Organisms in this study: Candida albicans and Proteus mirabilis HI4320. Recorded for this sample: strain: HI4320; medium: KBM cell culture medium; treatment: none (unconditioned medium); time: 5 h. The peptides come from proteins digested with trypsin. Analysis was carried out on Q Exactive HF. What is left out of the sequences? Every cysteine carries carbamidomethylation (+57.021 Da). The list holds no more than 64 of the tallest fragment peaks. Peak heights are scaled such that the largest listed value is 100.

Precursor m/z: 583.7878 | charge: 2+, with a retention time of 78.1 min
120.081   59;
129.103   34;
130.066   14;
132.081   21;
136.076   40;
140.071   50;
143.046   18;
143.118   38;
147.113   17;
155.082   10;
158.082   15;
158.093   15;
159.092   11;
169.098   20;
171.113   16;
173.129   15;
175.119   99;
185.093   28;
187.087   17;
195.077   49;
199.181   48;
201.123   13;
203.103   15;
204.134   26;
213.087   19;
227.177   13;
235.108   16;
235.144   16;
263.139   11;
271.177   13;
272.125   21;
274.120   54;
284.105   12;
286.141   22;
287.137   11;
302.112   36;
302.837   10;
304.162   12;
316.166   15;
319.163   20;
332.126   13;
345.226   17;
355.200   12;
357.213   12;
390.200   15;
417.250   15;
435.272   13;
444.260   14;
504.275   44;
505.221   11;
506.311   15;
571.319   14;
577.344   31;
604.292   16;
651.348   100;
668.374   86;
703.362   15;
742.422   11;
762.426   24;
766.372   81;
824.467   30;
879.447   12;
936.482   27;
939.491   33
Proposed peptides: {"ETGLDFSIER": 0.99}
Error: -0.4 ppm | Cleavages seen: 8 of 9 | Stretches of unproven order: E1-T2
Ions assigned:
651.348 y5
175.119 y1
766.372 y6
120.081 imm F
504.275 y4
936.482 y8
286.141 GLD internal
213.087 b2-H2O
417.250 y3
203.103 a2
158.093 y1-NH3
879.447 y7
304.162 y2
287.137 y2-NH3
Probably co-isolated: DWYVVDADGK (2+), giving y1 147.113, y2 204.134, b2 302.112, y3 319.163, y4 390.200, y6 604.292, y7 703.362